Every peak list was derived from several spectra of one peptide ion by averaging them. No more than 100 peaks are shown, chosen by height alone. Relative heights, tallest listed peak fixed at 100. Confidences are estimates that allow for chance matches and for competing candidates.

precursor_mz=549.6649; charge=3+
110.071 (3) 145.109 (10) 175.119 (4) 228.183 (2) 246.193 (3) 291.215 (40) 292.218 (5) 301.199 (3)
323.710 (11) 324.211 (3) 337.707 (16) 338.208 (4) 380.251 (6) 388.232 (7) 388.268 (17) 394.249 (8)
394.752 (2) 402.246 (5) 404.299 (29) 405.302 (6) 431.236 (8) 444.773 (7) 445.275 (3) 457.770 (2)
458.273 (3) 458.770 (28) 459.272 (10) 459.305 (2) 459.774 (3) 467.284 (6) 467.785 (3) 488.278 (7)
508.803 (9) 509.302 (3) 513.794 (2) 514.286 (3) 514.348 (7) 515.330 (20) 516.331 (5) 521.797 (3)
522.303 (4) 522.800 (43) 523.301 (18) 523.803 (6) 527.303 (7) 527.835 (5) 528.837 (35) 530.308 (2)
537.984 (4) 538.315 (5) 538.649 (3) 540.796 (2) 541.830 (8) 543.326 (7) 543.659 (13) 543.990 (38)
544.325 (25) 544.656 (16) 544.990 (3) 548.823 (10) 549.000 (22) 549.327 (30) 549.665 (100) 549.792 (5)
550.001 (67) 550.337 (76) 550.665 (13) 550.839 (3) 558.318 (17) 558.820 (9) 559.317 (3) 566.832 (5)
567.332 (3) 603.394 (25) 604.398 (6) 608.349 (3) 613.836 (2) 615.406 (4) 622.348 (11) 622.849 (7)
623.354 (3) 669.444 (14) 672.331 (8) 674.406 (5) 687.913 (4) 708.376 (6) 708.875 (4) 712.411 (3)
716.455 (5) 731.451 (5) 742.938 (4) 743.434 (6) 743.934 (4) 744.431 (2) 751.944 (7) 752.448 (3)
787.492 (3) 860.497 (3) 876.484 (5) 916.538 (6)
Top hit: [iTRAQ4plex]-QK[iTRAQ4plex]ELEQAQLK[iTRAQ4plex]
P(correct): 0.99
Elemental formula: C64[13C]9H127N18[15N]3O21; Bonds covered: 8 of 9; Residues whose order the peaks leave open: K2-E3
Explained peaks: whole tag at 145.11; y1 at 291.22; y1 iso1 at 292.22; b3(2+) at 337.71; b3(2+) iso1 at 338.21; b4(2+) at 394.25; b4(2+) iso1 at 394.75; int(K[iTRAQ4plex]E) at 402.25; y2 at 404.30; y2 iso1 at 405.30; b5(2+) at 458.77; b5(2+) iso1 at 459.27; b5(2+) iso2 at 459.77; b6-18(2+) at 513.79; b6-17(2+) at 514.29; y3-18 at 514.35; y3-17 at 515.33; y3-17 iso1 at 516.33; b6(2+) at 522.80; b6(2+) iso1 at 523.30; b6(2+) iso2 at 523.80; precursor-18(3+) at 543.66; precursor-17(3+) at 543.99; precursor-17(3+) iso1 at 544.33; precursor-17(3+) iso2 at 544.66; precursor-17(3+) iso3 at 544.99; precursor(3+) at 549.67; precursor(3+) iso1 at 550.00; precursor(3+) iso2 at 550.34; precursor(3+) iso3 at 550.67; b7(2+) at 558.32; b7(2+) iso1 at 558.82; b7(2+) iso2 at 559.32; y4 at 603.39; y4 iso1 at 604.40; b8-17(2+) at 613.84; b8(2+) at 622.35; b8(2+) iso1 at 622.85; b8(2+) iso2 at 623.35; b3 at 674.41; y9(2+) at 687.91; y5 at 731.45; b4 at 787.49; y6 at 860.50; b5 at 916.54

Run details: The specimen is from Plasmodium falciparum. Fragmentation = HCD.